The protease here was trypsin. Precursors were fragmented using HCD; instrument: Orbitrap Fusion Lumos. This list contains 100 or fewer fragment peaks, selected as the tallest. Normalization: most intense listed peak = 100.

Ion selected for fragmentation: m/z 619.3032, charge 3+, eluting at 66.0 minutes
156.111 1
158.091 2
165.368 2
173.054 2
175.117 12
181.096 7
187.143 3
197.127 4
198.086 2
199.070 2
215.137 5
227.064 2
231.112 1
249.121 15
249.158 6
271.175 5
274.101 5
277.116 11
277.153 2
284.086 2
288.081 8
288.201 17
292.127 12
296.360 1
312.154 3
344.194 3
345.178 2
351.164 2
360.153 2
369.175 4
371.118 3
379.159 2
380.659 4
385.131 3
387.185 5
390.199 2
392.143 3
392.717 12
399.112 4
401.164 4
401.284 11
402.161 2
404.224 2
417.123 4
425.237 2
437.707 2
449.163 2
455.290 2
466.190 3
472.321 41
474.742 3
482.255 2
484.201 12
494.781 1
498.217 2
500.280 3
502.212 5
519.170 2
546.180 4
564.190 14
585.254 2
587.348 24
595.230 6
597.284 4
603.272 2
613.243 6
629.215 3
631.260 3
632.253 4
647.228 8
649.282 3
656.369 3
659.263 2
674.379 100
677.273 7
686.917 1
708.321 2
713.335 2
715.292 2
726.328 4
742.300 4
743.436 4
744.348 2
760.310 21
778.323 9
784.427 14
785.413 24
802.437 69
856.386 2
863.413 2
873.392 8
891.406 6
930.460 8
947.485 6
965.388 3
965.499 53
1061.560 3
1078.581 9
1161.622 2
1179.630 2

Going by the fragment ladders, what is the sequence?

The precursor at m/z 619.3032, charge 3+, has a neutral mass of 1854.888 Da.

The y-ion series, read from the C-terminus, with a start of 19.018 (water plus a proton):
y1 175.117: +156.099 = R
y2 288.201: +113.084 = L/I
y3 401.284: +113.083 = L/I
y4 472.321: +71.037 = A
y5 587.348: +115.027 = a mass that would fit D
y6 674.379: +87.031 = S
y7 802.437: +128.058 = Q
y8 965.499: +163.062 = Y
y9 1078.581: +113.082 = L/I
y10 1179.630: +101.049 = T
Interval from the last y ion to the full peptide (MH+): 676.27 = a stretch of undetermined residues

Take a proton (1.007) as the start and read the b series from the N-terminus:
b2 277.116: +276.109 = a gap, perhaps E + F
b3 392.143: +115.027 = D
b4 449.163: +57.020 = G
b5 564.190: +115.027 = D
b6 677.273: +113.083 = L/I
b7 778.323: +101.050 = T
b8 891.406: +113.083 = L/I

These singly charged ions give only part of the sequence: <gap 276.109>DGDLTLYQS<gap 115.027>ALLR. Mass does not tell L from I, so L stands for either.

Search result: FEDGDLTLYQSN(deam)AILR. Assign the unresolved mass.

FE weighs 276.111, for the gap of 276.109.
N(deam) weighs 115.027, for the gap of 115.027.
Peptide mass: 1854.900 Da (calculated).

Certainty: confident
Fragment annotation: {"y1-17": 158.091, "internal DG": 173.054, "y1": 175.117, "internal LT-28": 187.143, "internal LT-18": 197.127, "internal LT": 215.137, "a2": 249.121, "internal LY-28": 249.158, "y2-17": 271.175, "internal SN(deam)A": 274.101, "b2": 277.116, "internal LY": 277.153, "internal DGD": 288.081, "y2": 288.201, "internal YQ": 292.127, "internal YQS": 379.159, "internal GDLT": 387.185, "b3": 392.143, "y7-18^2+": 392.717, "internal DGDL": 401.164, "y3": 401.284, "internal QSN(deam)A": 402.161, "internal EDGD": 417.123, "b4": 449.163, "y4-17": 455.290, "y4": 472.321, "y8-17^2+": 474.742, "b5-18": 546.180, "b5": 564.190, "y5": 587.348, "a6": 649.282, "y6-18": 656.369, "b6-18": 659.263, "y6": 674.379, "b6": 677.273, "b7-18": 760.310, "b7": 778.323, "y7-18": 784.427, "y7-17": 785.413, "y7": 802.437, "a8": 863.413, "b8-18": 873.392, "b8": 891.406, "y8-18": 947.485, "y8": 965.499, "y9-17": 1061.560, "y9": 1078.581, "y10-18": 1161.622, "y10": 1179.630}